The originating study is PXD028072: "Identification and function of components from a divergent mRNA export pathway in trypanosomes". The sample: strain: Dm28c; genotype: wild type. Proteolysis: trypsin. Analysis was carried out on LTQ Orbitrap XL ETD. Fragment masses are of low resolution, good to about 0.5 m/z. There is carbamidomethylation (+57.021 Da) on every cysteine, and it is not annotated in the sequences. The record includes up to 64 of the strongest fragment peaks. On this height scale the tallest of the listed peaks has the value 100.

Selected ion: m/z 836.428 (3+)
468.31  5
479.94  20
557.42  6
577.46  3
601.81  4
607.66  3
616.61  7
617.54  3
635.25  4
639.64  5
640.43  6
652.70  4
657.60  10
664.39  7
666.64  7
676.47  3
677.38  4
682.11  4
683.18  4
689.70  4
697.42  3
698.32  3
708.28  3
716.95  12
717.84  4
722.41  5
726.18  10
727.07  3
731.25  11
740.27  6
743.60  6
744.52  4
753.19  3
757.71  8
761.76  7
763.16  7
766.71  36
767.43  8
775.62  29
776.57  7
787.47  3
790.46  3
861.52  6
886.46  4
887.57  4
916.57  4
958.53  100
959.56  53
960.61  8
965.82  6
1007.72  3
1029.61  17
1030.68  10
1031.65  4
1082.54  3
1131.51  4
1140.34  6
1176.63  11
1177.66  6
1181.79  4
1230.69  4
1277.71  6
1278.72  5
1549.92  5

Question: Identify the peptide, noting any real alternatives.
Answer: VETGTM(ox)KPGDVVTFAPANVTTEVK
Assignment confidence: very high, 99%

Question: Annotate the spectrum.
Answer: y5 (577.46); y6 (676.47); y7 (790.46); y8 (861.52); y9 (958.53); y9++ (479.94); y10 (1029.61); y11 (1176.63); y12 (1277.71); b6 (635.25); b12 (1230.69); b15++ (775.62); b18++ (916.57); b13-H2O++ (657.60); b15-H2O++ (766.71); b14-H2O++ or b14-NH3++ (731.25); y9 isotope (959.56); y10 isotope (1030.68); y11 isotope (1177.66); y12 isotope (1278.72)

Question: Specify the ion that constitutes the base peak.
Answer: m/z 958.53 = y9; the last 9 residues (PANVTTEVK), charge 1+.

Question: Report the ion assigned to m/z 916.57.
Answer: Assignment for m/z 916.57: b18++, i.e. the first 18 residues (VETGTMKPGDVVTFAPAN), charge 2+.

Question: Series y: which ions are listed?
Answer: y5, y6, y7, y8, y9, y10, y11 and y12.

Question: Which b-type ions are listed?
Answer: b6, b12, b15 and b18.